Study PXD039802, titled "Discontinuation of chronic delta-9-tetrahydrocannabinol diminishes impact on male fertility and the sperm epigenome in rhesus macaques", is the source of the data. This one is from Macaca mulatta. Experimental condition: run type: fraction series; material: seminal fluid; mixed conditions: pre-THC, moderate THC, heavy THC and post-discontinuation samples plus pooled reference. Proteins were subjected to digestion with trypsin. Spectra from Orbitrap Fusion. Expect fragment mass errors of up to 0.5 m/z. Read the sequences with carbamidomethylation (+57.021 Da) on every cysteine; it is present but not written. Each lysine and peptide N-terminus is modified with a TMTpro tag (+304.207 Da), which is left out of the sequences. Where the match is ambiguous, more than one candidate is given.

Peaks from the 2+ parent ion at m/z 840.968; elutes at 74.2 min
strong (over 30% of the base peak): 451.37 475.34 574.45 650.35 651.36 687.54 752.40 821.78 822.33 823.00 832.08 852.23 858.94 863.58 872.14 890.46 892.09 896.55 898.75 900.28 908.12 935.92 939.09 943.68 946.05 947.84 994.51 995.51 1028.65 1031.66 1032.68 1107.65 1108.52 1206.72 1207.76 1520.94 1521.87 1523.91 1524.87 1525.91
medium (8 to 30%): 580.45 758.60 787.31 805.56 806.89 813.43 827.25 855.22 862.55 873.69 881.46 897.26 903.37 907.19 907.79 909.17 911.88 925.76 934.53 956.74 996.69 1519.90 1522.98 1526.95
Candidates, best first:
- GIVIATGDSTVMGR (confidence 0.90)
Theoretical neutral mass: 1679.9201 Da | Matched intensity: 30% | Backbone bonds with an ion: 6 of 13 | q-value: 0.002 | Protein: Sodium/potassium-transporting ATPase subunit alpha (EGK_01498, A0A8J8YDU7) | Protein positions: 264-277 | Protein's organism: Macaca mulatta | Neutral mass: 1679.921 Da
Peak annotations:
650.35: y6
1031.66: b8
574.45: b3
1107.65: y11
994.51: y10
687.54: b4
995.51: y10 M+1
1032.68: b8 M+1
651.36: y6 M+1
475.34: b2
822.33: y8
1206.72: y12
1108.52: y11 M+1
832.08: parent-H2O^2
758.60: b5